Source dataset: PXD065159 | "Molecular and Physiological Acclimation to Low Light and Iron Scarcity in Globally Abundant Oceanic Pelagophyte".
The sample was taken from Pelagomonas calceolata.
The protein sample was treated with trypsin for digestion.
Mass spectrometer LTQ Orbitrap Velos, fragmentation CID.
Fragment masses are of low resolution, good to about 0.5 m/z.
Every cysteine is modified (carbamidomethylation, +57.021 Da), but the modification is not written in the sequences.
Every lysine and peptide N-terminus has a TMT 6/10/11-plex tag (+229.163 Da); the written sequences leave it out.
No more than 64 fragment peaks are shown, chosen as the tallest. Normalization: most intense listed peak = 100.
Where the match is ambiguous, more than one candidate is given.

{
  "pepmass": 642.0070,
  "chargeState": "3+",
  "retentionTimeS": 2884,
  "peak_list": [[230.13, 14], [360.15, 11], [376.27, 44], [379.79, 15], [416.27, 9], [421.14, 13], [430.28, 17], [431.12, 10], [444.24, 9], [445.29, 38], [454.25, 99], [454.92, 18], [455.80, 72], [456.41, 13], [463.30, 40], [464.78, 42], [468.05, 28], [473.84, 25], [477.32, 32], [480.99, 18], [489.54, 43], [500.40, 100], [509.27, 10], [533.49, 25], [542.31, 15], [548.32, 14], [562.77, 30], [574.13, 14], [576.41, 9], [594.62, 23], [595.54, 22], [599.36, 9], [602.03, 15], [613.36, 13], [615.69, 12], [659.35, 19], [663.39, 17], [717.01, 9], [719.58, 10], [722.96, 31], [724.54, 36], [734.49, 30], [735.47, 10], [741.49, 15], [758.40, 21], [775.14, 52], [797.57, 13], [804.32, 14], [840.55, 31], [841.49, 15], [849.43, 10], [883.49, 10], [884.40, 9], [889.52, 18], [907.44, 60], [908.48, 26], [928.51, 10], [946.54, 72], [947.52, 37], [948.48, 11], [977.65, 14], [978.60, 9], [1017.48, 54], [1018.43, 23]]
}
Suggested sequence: DNAEVTSAPFDATK [0.99]
Modifications: only the fixed ones; Formula: C78[13C]8H136N18[15N]2O29; Calculated mass: 1922.9991 Da; Mass error: +0.0 ppm; Explained intensity: 54%; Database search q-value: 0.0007; Order not shown by the fragments: D1-E4, P9-F10
Peak annotations:
376.27: y1
454.25: y6^2
464.78: b7-H2O^2
473.84: b7^2
477.32: y2
489.54: y7^2
500.40: b8-H2O^2
509.27: b8^2
533.49: y8^2
548.32: y3
659.35: b4
663.39: y4
724.54: b12^2
758.40: b5
775.14: b13^2
889.52: y6-H2O
907.44: y6
908.48: y6 isotope
946.54: b7
947.52: b7 isotope
1017.48: b8
1018.43: b8 isotope